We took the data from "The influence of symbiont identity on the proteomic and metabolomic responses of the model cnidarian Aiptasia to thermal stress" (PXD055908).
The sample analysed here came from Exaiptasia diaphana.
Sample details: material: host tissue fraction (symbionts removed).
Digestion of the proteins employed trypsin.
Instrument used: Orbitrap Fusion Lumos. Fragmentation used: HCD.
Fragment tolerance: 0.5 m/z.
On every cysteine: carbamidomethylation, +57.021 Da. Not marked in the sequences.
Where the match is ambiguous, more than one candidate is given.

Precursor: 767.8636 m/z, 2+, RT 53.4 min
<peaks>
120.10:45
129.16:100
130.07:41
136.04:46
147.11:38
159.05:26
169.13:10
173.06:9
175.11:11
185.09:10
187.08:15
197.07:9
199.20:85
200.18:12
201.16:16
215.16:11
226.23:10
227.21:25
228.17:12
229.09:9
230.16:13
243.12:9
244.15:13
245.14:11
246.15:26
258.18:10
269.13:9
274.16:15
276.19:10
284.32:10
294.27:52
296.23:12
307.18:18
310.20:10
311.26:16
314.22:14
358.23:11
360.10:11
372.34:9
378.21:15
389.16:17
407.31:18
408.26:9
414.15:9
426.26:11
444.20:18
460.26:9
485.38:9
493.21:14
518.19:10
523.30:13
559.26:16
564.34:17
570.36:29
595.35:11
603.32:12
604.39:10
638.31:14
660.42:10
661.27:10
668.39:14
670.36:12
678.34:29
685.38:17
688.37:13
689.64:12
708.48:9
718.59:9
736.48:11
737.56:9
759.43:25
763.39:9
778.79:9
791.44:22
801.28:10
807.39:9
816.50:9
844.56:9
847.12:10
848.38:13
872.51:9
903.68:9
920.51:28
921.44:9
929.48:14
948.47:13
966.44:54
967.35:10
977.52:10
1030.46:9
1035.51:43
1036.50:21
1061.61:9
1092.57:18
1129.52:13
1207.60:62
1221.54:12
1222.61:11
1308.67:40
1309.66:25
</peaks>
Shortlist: {"LISWDEINADACK": "high"}
Modifications: only the fixed ones
Chemical formula: C66H103N17O23S
Error: -0.5 ppm
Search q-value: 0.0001
Source protein: Hcy-binding domain-containing protein (A0A913XCP6)
Taxon: Exaiptasia diaphana
Precursor neutral mass: 1533.713 Da
Order not shown by the fragments: none
Peak annotations: y1-H2O (129.16); y1 (147.11); immonium W (159.05); a2 (199.20); b2 (227.21); b3-H2O (296.23); y2 (307.18); b3 (314.22); y3 (378.21); y4 (493.21); y5 (564.34); y6-NH3 (661.27); y6 (678.34); y7 (791.44); y8 (920.51); y8 13C (921.44); y9 (1035.51); y9 13C (1036.50); y10 (1221.54); y11 (1308.67); y11 13C (1309.66)